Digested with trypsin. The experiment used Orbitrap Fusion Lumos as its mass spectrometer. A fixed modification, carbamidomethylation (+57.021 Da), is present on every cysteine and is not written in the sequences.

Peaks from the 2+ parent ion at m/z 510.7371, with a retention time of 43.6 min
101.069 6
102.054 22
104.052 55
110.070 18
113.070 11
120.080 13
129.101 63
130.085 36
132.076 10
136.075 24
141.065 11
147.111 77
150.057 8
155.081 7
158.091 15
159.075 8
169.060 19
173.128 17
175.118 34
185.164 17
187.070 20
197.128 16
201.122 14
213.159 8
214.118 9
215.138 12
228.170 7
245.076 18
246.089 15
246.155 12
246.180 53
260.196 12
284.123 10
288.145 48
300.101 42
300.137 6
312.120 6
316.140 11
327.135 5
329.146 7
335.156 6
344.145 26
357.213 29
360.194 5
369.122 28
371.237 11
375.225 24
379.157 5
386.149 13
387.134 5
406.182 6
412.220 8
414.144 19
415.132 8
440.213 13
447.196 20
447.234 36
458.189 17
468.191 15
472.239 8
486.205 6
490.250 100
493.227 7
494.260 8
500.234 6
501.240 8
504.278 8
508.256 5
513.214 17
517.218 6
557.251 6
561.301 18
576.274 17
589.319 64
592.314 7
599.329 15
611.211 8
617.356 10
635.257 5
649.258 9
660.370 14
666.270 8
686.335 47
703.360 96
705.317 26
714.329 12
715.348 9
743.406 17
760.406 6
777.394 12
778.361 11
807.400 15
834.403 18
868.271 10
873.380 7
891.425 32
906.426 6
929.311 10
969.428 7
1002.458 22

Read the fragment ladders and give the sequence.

The precursor at m/z 510.7371, charge 2+, has a neutral mass of 1019.460 Da.

y series, read from the C-terminus, starting from water plus a proton (19.018):
y1 147.111: +128.093 = K
y2 246.180: +99.069 = V
y3 375.225: +129.045 = E
y4 490.250: +115.025 = D
y5 589.319: +99.069 = V
y6 703.360: +114.041 = N
y7 834.403: +131.043 = M
y8 891.425: +57.022 = G
What is left from the last y ion to MH+: 129.04 = E

Peptide match EGMNVDEVK; calc. mass 1019.459 Da.

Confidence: 99%
Peak identities: 147.111 = y1+; 246.180 = y2+; 375.225 = y3+; 490.250 = y4+; 589.319 = y5+; 703.360 = y6+; 834.403 = y7+; 891.425 = y8+; 187.070 = b2+; 129.101 = y1-H2O+; 130.085 = y1-NH3+; 228.170 = y2-H2O+; 357.213 = y3-H2O+; 472.239 = y4-H2O+; 686.335 = y6-NH3+; 169.060 = b2-H2O+; 300.101 = b3-H2O+; 414.144 = b4-H2O+; 415.132 = b4-NH3+; 513.214 = b5-H2O+; 102.054 = a1+; 159.075 = a2+; 214.118 = int. NV; 245.076 = int. DE; 246.089 = int. MN; 329.146 = int. NVD; 344.145 = int. VDE; 458.189 = int. NVDE; 104.052 = Imm-M